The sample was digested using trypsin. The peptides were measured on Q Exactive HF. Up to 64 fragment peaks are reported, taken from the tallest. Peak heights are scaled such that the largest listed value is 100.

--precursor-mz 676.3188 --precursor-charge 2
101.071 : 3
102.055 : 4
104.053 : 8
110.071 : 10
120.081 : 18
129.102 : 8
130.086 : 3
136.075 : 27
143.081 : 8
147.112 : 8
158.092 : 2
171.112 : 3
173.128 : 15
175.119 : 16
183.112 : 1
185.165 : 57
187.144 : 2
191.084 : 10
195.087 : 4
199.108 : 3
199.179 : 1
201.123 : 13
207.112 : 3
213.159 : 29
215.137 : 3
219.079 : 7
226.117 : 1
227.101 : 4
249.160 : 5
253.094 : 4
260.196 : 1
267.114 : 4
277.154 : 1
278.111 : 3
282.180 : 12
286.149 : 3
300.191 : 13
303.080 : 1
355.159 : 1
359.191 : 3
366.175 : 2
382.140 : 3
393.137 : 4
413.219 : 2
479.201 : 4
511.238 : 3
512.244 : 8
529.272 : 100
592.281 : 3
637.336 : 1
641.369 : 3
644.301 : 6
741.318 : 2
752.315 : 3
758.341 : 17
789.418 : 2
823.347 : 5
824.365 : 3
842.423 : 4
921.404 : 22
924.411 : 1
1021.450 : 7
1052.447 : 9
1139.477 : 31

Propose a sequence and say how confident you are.
VLSMYNDPEQR (prob. 99%)

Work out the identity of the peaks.
101.07 imm. Q | 102.06 imm. E | 104.05 imm. M | 136.08 imm. Y | 158.09 y1-NH3 | 173.13 int. LS-CO | 175.12 y1 | 183.11 int. LS-H2O | 185.17 a2 | 191.08 int. SM-CO | 199.11 int. PE-CO | 201.12 int. LS | 213.16 b2 | 219.08 int. SM | 227.10 int. PE | 278.11 int. YN | 282.18 b3-H2O | 286.15 y2-NH3 | 300.19 b3 | 355.16 int. PEQ | 382.14 int. SMY | 393.14 int. YND | 413.22 b4-H2O | 512.24 y4-NH3 | 529.27 y4 | 644.30 y5 | 741.32 y6-NH3 | 758.34 y6 | 921.40 y7 | 1052.45 y8 | 1139.48 y9

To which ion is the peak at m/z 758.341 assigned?
What appears at m/z 758.341 is y6, namely the last 6 residues (NDPEQR), charge 1+.